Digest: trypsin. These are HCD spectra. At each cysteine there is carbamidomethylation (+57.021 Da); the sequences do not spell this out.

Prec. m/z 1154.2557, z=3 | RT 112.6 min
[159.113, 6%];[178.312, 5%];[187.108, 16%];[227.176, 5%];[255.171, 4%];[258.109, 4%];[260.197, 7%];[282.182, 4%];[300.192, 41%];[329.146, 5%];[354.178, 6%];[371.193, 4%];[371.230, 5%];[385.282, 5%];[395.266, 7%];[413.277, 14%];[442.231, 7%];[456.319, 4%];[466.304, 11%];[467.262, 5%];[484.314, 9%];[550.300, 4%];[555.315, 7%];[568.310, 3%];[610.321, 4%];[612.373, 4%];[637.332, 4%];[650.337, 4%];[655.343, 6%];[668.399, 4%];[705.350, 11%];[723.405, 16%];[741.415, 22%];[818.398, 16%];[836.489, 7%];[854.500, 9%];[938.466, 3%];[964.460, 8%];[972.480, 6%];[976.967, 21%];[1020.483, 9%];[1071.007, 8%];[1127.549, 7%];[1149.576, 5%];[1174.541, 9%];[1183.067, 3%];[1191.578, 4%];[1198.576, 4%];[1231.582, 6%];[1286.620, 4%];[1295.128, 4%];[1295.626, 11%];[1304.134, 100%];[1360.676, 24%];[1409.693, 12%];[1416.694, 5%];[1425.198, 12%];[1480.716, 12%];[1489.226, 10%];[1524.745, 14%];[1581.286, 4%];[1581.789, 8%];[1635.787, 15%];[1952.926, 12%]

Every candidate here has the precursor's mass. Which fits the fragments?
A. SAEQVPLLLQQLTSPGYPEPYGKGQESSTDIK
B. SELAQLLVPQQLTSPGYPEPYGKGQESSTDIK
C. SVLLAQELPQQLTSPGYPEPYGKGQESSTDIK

C. Ion types: b and y; matched: 14 for A, 16 for B and 27 for C.

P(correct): 99%
Explained peaks:
159.11 → a2
187.11 → b2
227.18 → LL internal
258.11 → QE internal
260.20 → y2
282.18 → b3-H2O
300.19 → b3
329.15 → AQE internal
354.18 → PQQ internal
371.19 → QEL internal
385.28 → a4
395.27 → b4-H2O
413.28 → b4
442.23 → LAQE internal
456.32 → a5
466.30 → b5-H2O
467.26 → LPQQ internal
484.31 → b5
568.31 → PQQLT internal
612.37 → b6
650.34 → y6
655.34 → PQQLTS internal
705.35 → y13^2+
723.41 → b7-H2O
741.42 → b7
818.40 → y15^2+
836.49 → b8-H2O
854.50 → b8
964.46 → y9
976.97 → y18^2+
1020.48 → y19^2+
1071.01 → y20^2+
1127.55 → y21^2+
1149.58 → y11
1183.07 → y22-NH3^2+
1191.58 → y22^2+
1295.13 → y24-H2O^2+
1295.63 → y24-H2O^2+ M+1
1304.13 → y24^2+
1360.68 → y25^2+
1409.69 → y13
1416.69 → y26-NH3^2+
1425.20 → y26^2+
1480.72 → y27-NH3^2+
1489.23 → y27^2+
1524.75 → y28^2+
1581.29 → y29^2+
1581.79 → y29^2+ M+1
1635.79 → y15
1952.93 → y18